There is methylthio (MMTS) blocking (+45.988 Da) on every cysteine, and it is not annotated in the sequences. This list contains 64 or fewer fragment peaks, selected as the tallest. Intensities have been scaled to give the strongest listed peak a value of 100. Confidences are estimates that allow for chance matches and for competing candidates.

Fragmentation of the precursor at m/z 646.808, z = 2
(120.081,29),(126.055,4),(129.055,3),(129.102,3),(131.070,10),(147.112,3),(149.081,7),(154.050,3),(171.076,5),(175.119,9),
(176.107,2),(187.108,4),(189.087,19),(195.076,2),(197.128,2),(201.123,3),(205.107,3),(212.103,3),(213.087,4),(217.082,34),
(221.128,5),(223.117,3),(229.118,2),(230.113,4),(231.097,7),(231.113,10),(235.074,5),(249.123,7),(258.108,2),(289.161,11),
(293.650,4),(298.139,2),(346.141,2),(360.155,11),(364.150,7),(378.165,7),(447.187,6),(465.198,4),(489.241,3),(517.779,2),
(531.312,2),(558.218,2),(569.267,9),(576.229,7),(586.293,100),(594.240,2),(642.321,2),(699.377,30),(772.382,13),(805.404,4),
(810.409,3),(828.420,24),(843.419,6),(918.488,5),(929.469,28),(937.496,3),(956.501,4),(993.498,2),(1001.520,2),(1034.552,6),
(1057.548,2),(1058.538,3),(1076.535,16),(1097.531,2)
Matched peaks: immonium F (120.08), y1+ (175.12), a2+ (189.09), int TE-H2O (213.09), b2+ (217.08), int FT-CO (221.13), int TE (231.10), int FT-H2O (231.11), int FT (249.12), y2+ (289.16), y5++ (293.65), int PAE (298.14), b3-H2O+ (346.14), int EFT-H2O (360.16), b3+ (364.15), int EFT (378.17), b4-H2O+ (447.19), b4+ (465.20), y4+ (489.24), y5-NH3+ (569.27), b5-H2O+ (576.23), y5+ (586.29), b5+ (594.24), y6+ (699.38), y7-H2O+ (810.41), y7+ (828.42), y8+ (929.47), y9+ (1076.54)
Peptide candidates:
#1 SEFTEIPAENR [99%]
Molecular formula: C55H85N15O21 | Calculated monoisotopic mass: 1291.6044 Da | Residues whose order the peaks leave open: S1-E2, A8-E9

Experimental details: The sample derives from Marchantia polymorpha. The peptides come from proteins digested with trypsin. The instrument in this experiment was Orbitrap Exploris 480; ions were fragmented by HCD.